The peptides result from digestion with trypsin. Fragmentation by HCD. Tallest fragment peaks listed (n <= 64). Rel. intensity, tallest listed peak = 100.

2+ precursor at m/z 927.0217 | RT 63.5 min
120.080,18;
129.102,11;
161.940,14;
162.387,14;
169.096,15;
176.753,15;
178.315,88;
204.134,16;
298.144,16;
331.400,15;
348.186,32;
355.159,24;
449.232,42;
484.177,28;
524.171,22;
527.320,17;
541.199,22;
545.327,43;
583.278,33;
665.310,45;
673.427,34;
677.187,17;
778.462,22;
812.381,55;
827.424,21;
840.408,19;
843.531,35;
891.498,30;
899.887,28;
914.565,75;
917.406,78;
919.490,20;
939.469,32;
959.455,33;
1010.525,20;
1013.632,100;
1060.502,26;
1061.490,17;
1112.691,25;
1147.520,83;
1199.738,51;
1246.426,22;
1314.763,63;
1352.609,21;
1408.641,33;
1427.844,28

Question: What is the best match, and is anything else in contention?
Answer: APEQLDSVVAAVKPTSLK [99%]

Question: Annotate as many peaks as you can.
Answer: [(545.327, "y5"), (673.427, "y6"), (843.531, "y8"), (914.565, "y9"), (1013.632, "y10"), (1112.691, "y11"), (1199.738, "y12"), (1314.763, "y13"), (1427.844, "y14"), (778.462, "y15++"), (891.498, "y17++"), (169.096, "b2"), (298.144, "b3"), (840.408, "b8"), (939.469, "b9"), (1010.525, "b10"), (129.102, "y1-H2O"), (527.320, "y5-H2O"), (355.159, "internal-PEQ")]

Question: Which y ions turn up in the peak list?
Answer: y5, y6, y8, y9, y10, y11, y12, y13, y14, y15 and y17.

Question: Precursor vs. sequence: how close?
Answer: Calculation gives m/z 927.0226, hence an error of -0.9 ppm.

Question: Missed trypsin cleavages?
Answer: No site was missed.

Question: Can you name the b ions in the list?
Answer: b2, b3, b8, b9 and b10.